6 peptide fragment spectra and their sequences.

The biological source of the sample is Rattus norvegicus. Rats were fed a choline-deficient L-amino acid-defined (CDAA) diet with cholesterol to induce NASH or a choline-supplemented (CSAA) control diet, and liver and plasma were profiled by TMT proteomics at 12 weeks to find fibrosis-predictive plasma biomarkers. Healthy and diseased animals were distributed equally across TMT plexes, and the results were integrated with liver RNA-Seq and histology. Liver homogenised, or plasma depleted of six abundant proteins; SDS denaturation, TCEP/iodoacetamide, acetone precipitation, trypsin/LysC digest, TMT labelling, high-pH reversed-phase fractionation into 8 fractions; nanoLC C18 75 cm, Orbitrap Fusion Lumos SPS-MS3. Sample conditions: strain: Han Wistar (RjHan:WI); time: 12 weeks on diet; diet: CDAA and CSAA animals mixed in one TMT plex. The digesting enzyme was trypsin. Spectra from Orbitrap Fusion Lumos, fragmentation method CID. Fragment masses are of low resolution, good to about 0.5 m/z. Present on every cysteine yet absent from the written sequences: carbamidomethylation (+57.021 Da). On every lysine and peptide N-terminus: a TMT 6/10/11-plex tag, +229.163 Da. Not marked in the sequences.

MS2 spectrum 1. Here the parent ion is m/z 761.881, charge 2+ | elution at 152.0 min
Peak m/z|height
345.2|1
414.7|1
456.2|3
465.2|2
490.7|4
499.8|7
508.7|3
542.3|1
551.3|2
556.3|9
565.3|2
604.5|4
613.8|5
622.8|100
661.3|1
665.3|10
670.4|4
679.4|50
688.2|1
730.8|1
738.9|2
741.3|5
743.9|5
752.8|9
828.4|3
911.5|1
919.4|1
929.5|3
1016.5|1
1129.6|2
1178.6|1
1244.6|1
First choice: DGTTHSTSLDLF (confidence 99%)
Chemical formula: C63[13C]4H104N15[15N]O24
Explained intensity: 85%
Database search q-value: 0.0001
Identified fragments: 622.8 is b10^2+; 679.4 is b11^2+; 752.8 is prec-18^2+; 556.3 is b9-18^2+; 499.8 is b8-18^2+; 613.8 is b10-18^2+; 741.3 is b5; 670.4 is b11-18^2+; 456.2 is b7-18^2+; 828.4 is b6; 508.7 is b8^2+; 929.5 is b7; 565.3 is b9^2+; 1129.6 is b9; 1016.5 is b8; 345.2 is b1; 911.5 is b7-18

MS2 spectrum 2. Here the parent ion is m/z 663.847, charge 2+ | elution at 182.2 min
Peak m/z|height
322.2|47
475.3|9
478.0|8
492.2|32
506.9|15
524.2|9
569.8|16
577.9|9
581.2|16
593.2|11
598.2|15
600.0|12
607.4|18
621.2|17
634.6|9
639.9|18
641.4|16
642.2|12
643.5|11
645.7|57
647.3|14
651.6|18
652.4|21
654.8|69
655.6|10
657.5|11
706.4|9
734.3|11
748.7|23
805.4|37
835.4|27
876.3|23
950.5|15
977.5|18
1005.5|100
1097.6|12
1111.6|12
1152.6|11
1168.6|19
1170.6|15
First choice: FDEIAAEFR (confidence 99%)
Chemical formula: C58[13C]4H92N13[15N]O18
Explained intensity: 51%
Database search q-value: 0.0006
Identified fragments: 1005.5 is b7; 654.8 is prec-18^2+; 322.2 is y2; 805.4 is b5; 492.2 is b2; 835.4 is y7; 876.3 is b6; 977.5 is a7; 621.2 is b3; 950.5 is y8; 734.3 is b4; 1152.6 is b8; 593.2 is y5 or a3; 706.4 is y6

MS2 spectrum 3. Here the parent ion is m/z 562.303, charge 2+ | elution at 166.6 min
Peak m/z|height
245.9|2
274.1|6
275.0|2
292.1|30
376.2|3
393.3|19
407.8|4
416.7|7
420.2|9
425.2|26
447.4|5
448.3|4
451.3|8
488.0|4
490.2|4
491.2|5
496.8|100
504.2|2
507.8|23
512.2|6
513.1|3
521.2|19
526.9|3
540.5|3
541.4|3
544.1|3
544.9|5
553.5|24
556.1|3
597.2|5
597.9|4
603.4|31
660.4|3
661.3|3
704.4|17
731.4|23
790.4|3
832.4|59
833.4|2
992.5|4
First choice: YPITQCL (confidence 99%)
Chemical formula: C48[13C]4H83N10[15N]O14S
Explained intensity: 51%
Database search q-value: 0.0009
Identified fragments: 832.4 is b5; 603.4 is b3; 292.1 is y2; 553.5 is prec-18^2+; 731.4 is y6; 521.2 is y4; 393.3 is b1; 704.4 is b4; 420.2 is y3; 274.1 is y2-18; 490.2 is b2; 992.5 is b6; 504.2 is y4-17; 833.4 is b5 isotope

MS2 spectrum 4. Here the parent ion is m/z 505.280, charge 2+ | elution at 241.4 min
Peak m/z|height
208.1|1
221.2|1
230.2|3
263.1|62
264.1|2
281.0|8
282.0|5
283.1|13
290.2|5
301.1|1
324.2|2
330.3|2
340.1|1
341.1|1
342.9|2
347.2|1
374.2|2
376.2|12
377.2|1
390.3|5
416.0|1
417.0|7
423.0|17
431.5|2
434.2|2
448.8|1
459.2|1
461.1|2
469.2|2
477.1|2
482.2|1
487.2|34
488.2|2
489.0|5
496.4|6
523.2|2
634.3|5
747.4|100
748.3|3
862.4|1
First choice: GEAFLPF (confidence 95%)
Chemical formula: C47[13C]4H73N8[15N]O12
Explained intensity: 69%
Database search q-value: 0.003
Identified fragments: 747.4 is b5; 263.1 is y2; 487.2 is b3; 376.2 is y3; 496.4 is prec-18^2+; 634.3 is b4; 748.3 is b5 isotope; 488.2 is b3 isotope; 523.2 is y4; 377.2 is y3 isotope

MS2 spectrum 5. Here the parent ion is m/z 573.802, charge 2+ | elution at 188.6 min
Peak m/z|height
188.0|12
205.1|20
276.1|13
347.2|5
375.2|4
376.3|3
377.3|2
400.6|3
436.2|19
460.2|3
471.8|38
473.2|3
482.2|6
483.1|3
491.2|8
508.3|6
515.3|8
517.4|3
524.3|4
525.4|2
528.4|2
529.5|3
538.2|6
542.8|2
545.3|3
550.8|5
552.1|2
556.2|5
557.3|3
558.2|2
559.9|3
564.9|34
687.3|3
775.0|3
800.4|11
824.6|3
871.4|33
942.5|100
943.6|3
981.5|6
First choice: EGVGDIAAW (confidence 99%)
Chemical formula: C49[13C]4H80N11[15N]O16
Explained intensity: 62%
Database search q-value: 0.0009
Identified fragments: 942.5 is b8; 564.9 is prec-18^2+; 871.4 is b7; 205.1 is y1; 276.1 is y2; 188.0 is y1-17; 800.4 is b6; 515.3 is b3; 347.2 is y3; 687.3 is b5; 460.2 is y4; 943.6 is b8 isotope

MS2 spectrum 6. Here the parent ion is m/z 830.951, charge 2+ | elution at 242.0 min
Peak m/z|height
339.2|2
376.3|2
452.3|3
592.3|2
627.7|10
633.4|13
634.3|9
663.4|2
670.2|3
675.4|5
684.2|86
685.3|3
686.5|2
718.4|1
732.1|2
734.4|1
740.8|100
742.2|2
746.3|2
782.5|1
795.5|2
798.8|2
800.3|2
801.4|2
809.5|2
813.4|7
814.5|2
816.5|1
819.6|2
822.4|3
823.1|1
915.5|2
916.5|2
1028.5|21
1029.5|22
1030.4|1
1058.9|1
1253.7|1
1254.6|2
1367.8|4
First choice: SPDTGLDLPQLLY (confidence 90%)
Chemical formula: C73[13C]4H122N15[15N]O24
Explained intensity: 13%
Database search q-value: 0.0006
Identified fragments: 1028.5 is b8; 633.4 is y5; 670.2 is b5-17; 800.3 is b6; 915.5 is b7; 801.4 is b6 isotope; 1253.7 is b10